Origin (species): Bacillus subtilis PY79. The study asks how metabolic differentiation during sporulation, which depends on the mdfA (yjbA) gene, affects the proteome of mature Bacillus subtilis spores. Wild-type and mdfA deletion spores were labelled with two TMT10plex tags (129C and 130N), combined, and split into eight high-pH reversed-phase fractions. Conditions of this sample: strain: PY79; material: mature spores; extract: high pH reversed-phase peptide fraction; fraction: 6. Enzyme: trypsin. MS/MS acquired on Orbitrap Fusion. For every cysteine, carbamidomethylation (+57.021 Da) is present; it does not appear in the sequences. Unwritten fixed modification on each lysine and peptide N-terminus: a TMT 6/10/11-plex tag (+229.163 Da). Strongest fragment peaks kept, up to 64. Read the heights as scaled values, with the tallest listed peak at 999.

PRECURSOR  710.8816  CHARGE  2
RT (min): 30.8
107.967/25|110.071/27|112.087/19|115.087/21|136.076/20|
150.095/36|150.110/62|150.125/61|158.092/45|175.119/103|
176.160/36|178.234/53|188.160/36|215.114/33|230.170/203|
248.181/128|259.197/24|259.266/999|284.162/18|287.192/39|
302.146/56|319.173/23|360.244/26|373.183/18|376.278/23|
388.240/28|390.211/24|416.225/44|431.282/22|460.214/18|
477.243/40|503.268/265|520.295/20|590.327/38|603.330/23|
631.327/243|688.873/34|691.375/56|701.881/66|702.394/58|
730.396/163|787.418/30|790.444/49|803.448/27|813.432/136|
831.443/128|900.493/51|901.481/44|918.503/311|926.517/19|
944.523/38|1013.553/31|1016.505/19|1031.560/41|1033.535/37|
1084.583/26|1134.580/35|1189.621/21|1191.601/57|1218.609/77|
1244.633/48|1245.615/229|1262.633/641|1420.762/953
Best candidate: GTDQVTLSASGR
Assignment confidence: confident
Mods: only the fixed ones; Monoisotopic mass: 1419.7521 Da; Backbone bonds with an ion: 11 of 11; Protein match: Bifunctional cytochrome P450/NADPH--P450 reductase 1 (cypD, O08394); Location: 734-745; Protein's organism: Bacillus subtilis
Fragment ions:
107.967/25 = ?|110.071/27 = ?|112.087/19 = immonium R-17|115.087/21 = ?|136.076/20 = ?|
150.095/36 = ?|150.110/62 = ?|150.125/61 = ?|158.092/45 = y1-17|175.119/103 = y1|
176.160/36 = ?|178.234/53 = ?|188.160/36 = ?|215.114/33 = y2-17|230.170/203 = tag ion|
248.181/128 = ?|259.197/24 = a1|259.266/999 = ?|284.162/18 = ?|287.192/39 = b1|
302.146/56 = y3-17|319.173/23 = y3|360.244/26 = a2|373.183/18 = y4-17|376.278/23 = ?|
388.240/28 = b2|390.211/24 = y4|416.225/44 = ?|431.282/22 = ?|460.214/18 = y5-17|
477.243/40 = y5|503.268/265 = b3|520.295/20 = ?|590.327/38 = y6|603.330/23 = a4|
631.327/243 = b4|688.873/34 = ?|691.375/56 = y7|701.881/66 = precursor-18^2|702.394/58 = ?|
730.396/163 = b5|787.418/30 = ?|790.444/49 = y8|803.448/27 = a6|813.432/136 = b6-18|
831.443/128 = b6|900.493/51 = y9-18|901.481/44 = y9-17|918.503/311 = y9|926.517/19 = b7-18|
944.523/38 = b7|1013.553/31 = b8-18|1016.505/19 = y10-17|1031.560/41 = b8|1033.535/37 = y10|
1084.583/26 = b9-18|1134.580/35 = y11|1189.621/21 = b10|1191.601/57 = ?|1218.609/77 = ?|
1244.633/48 = ?|1245.615/229 = ?|1262.633/641 = ?|1420.762/953 = precursor